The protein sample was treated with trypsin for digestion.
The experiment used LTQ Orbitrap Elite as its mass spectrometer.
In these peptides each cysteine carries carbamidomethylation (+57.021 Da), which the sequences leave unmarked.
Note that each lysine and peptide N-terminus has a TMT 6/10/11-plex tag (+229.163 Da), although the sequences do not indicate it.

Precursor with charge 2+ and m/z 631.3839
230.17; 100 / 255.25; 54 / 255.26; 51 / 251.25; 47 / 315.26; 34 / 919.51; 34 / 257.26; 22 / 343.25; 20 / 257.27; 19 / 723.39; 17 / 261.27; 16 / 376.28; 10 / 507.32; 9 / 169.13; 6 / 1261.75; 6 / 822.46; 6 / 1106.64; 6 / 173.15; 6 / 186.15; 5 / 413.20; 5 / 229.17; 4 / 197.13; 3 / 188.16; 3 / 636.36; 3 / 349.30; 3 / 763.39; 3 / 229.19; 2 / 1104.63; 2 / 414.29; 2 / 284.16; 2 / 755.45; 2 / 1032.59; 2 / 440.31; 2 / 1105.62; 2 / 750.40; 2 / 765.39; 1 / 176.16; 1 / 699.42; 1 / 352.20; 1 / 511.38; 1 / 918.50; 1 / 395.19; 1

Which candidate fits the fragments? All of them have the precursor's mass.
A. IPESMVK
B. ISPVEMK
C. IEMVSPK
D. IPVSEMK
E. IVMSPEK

D, namely IPVSEMK.

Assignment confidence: almost certain, 99%
Peak identities:
230.17,cleaved tag
284.16,int(PVS)
315.26,a1
343.25,b1
376.28,y1
413.20,int(PVSE)
440.31,b2
507.32,y2
511.38,a3
636.36,y3
723.39,y4
755.45,b5
822.46,y5
919.51,y6
1261.75,prec